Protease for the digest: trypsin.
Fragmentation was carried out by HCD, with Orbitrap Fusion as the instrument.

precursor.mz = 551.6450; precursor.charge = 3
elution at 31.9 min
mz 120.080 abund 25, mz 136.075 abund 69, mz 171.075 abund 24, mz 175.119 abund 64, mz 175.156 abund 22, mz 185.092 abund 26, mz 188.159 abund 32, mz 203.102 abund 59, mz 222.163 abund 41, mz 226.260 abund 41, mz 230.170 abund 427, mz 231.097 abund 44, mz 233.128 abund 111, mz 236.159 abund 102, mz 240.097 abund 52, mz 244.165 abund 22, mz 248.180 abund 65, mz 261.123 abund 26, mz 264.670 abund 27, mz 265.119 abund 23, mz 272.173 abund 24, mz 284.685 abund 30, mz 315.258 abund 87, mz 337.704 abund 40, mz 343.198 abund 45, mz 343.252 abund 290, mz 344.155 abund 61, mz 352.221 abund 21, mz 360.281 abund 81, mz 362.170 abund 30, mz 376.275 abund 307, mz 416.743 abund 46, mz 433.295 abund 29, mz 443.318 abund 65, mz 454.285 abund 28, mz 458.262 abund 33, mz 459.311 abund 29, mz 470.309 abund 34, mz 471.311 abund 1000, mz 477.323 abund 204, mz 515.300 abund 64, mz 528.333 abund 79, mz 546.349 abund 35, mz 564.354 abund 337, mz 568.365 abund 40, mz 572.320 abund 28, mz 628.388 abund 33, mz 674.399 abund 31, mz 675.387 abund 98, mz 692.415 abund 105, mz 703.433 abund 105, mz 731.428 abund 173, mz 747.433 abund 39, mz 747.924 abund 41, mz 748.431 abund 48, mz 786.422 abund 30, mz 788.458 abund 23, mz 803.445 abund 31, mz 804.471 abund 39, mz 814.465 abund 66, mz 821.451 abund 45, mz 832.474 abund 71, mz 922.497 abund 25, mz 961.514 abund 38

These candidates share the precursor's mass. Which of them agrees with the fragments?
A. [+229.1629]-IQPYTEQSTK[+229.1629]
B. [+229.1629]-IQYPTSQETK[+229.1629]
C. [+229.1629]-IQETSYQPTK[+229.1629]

A. Series b and y, matched ions: 12 for A, 8 for B and 4 for C.

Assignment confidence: 99%
Assigned peaks: b2+ (471.311) | cleaved tag (230.170) | y3+ (564.354) | y1+ (376.275) | b1+ (343.252) | y2+ (477.323) | b4+ (731.428) | int PY-CO (233.128) | a4+ (703.433) | y4+ (692.415) | y4-NH3+ (675.387) | a1+ (315.258) | b5+ (832.474) | Imm-Y (136.075) | b5-H2O+ (814.465) | a2+ (443.318) | int TE-CO (203.102) | y5+ (821.451) | int TE (231.097) | b3+ (568.365) | y4-H2O++ (337.704) | b6+ (961.514) | y3-H2O+ (546.349) | y5-H2O+ (803.445) | y4-H2O+ (674.399) | int PYT (362.170) | y2-H2O+ (459.311) | b2-NH3+ (454.285) | int PY (261.123) | y6+ (922.497) | int YT (265.119)